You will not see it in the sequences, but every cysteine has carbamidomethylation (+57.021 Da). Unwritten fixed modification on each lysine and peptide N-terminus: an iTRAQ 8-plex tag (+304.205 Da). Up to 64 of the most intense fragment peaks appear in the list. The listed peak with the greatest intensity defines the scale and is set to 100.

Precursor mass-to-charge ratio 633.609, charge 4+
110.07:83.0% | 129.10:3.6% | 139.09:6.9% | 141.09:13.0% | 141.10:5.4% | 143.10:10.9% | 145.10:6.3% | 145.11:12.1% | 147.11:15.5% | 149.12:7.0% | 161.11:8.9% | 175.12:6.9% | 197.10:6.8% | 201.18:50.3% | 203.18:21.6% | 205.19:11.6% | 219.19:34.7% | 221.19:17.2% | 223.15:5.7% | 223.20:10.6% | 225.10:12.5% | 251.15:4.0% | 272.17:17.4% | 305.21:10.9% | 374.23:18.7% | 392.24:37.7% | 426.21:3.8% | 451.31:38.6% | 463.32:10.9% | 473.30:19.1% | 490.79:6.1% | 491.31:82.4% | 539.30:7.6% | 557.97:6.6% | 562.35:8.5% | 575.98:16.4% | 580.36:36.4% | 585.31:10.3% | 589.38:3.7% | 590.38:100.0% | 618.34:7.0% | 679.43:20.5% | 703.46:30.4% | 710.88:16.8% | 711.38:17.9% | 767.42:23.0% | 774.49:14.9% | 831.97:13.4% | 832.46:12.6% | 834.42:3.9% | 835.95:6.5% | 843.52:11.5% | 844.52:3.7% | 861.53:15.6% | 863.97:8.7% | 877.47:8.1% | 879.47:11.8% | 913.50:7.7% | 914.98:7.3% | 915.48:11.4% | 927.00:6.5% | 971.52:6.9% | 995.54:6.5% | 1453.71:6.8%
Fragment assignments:
110.07	imm(H)
197.10	int. SH-CO
223.15	int. HL-CO
225.10	int. SH
251.15	int. HL
305.21	whole tag
392.24	b1
426.21	int. GRPD
451.31	y1
463.32	a2
473.30	b2-H2O
490.79	b7-H2O^2+
491.31	b2
562.35	y2-H2O
580.36	y2
585.31	b14^3+
590.38	b3
618.34	b15^3+
679.43	y3
703.46	b4
710.88	y10^2+
711.38	y10^2+ M+1
767.42	y11^2+
774.49	b5
835.95	y12^2+
843.52	b6-H2O
861.53	b6
877.47	b14^2+
879.47	y13^2+
914.98	y14^2+
915.48	y14^2+ M+1
927.00	b15^2+
971.52	y15^2+
995.54	y6
Top candidate: SVVLASHLGRPDGCVVEK (confidence 0.99)
Monoisotopic mass: 2530.4151 Da; Intensity explained: 65%; Backbone bonds with an ion: 13 of 17; Measured neutral mass: 2530.407 Da; Order taken from the database: G9-D12, G13-C14

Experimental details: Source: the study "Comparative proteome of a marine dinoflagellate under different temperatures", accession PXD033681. This sample is of Prorocentrum donghaiense origin. Recorded for this sample: material: cells; medium: K medium in filtered seawater (30 psu); itraq mix: 19, 22, 25 and 28 °C, two biological replicates each. Enzyme: trypsin. Mass spectrometer Q Exactive, fragmentation HCD.